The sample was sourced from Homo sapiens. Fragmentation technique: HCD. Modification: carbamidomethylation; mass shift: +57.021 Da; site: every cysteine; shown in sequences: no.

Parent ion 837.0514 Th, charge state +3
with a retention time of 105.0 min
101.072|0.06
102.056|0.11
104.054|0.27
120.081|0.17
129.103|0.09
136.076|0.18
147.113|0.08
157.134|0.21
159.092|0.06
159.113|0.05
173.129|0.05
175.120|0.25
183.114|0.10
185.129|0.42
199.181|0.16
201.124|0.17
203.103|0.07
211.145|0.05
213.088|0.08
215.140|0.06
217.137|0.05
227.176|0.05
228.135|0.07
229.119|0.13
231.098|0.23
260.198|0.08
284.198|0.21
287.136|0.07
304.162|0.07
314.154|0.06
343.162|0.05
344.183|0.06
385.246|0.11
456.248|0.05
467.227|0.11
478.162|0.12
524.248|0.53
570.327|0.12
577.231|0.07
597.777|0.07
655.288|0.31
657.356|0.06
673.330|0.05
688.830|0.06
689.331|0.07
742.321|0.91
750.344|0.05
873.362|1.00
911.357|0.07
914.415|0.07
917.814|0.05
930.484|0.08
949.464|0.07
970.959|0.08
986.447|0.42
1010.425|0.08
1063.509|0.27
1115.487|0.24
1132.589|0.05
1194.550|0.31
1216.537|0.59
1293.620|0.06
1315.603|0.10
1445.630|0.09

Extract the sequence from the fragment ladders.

The precursor ion at m/z 837.0514 carries charge 3+, so its neutral mass is 2508.132 Da.

From the C-terminus, the y series, with water plus one proton (19.018) as its origin:
y1 175.120: +156.102 = R
y2 304.162: +129.042 = E
y3 467.227: +163.065 = Y
y4 524.248: +57.021 = G
y5 655.288: +131.040 = M
y6 742.321: +87.033 = S
y7 873.362: +131.041 = M
y8 986.447: +113.085 = L/I
y9 1115.487: +129.040 = E
y10 1216.537: +101.050 = T
y11 1315.603: +99.066 = V
Final y -> MH+: 1193.54 = residues left unassigned

The b series is read from the N-terminus and starts from a proton (1.007):
b2 185.129: +184.122 = tentatively A + L/I, order unknown
b3 284.198: +99.069 = V
b4 385.246: +101.048 = T
b6 570.327: +185.081 = tentatively A + N, or G + Q, order unknown
b7 657.356: +87.029 = S
b9 949.464: +292.108 = tentatively E + Y, order unknown
b10 1063.509: +114.045 = N
b11 1194.550: +131.041 = M
b12 1293.620: +99.070 = V

Reading, N- to C-terminus: [184.122]VT[185.081]S[292.108]NMVTELMSMGYER (unresolved stretches are given as masses). L is written for L/I.

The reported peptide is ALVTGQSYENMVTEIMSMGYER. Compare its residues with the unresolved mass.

Gap 184.122 -> AL (184.121)
Gap 185.081 -> GQ (185.080)
Gap 292.108 -> YE (292.106)
Whole peptide: calculated 2508.133 Da, measured 2508.132.

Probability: 0.99
Fragment assignments:
m/z 101.072: immonium Q
m/z 102.056: immonium E
m/z 104.054: immonium M
m/z 136.076: immonium Y
m/z 157.134: a2
m/z 173.129: int. VT-CO
m/z 175.120: y1
m/z 183.114: int. VT-H2O
m/z 185.129: b2
m/z 201.124: int. VT
m/z 203.103: int. TE-CO
m/z 213.088: int. TE-H2O
m/z 231.098: int. TE
m/z 284.198: b3
m/z 287.136: y2-NH3
m/z 304.162: y2
m/z 344.183: int. TEI
m/z 385.246: b4
m/z 467.227: y3
m/z 524.248: y4
m/z 570.327: b6
m/z 655.288: y5
m/z 657.356: b7
m/z 742.321: y6
m/z 873.362: y7
m/z 949.464: b9
m/z 986.447: y8
m/z 1063.509: b10
m/z 1115.487: y9
m/z 1194.550: b11
m/z 1216.537: y10
m/z 1293.620: b12
m/z 1315.603: y11